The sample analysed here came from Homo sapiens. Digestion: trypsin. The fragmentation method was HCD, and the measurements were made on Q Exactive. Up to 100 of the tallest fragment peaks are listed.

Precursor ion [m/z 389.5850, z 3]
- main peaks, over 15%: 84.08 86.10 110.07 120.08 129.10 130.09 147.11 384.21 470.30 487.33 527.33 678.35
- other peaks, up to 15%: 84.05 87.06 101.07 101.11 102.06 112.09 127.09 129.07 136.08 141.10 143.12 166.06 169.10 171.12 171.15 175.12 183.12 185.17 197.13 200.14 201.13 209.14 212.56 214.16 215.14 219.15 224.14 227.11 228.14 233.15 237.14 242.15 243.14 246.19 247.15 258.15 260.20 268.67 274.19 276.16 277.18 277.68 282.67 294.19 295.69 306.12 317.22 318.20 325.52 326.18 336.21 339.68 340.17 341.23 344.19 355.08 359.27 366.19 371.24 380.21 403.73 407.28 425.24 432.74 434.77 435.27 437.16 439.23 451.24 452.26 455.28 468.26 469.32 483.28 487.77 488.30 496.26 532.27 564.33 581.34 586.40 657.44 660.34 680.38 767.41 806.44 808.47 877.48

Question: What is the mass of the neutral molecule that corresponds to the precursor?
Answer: First m/z − 1.00728, then × 3: 1165.733 Da.

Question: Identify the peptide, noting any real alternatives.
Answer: IKGPNAVQLVK
Estimated probability: 99%

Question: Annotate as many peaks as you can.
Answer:
m/z 84.05: immonium Q-NH3
m/z 84.08: immonium K-NH3
m/z 86.10: immonium L/I
m/z 87.06: immonium N
m/z 101.07: immonium Q
m/z 101.11: immonium K
m/z 129.10: y1-H2O
m/z 130.09: y1-NH3
m/z 141.10: b3-H2O++
m/z 147.11: y1
m/z 246.19: y2
m/z 247.15: b5-NH3++
m/z 282.67: b6-NH3++
m/z 359.27: y3
m/z 434.77: y8++
m/z 435.27: y8++ isotope
m/z 469.32: y4-H2O
m/z 470.30: y4-NH3
m/z 487.33: y4
m/z 527.33: y10++
m/z 564.33: b6-NH3
m/z 581.34: b6
m/z 586.40: y5
m/z 657.44: y6
m/z 808.47: b8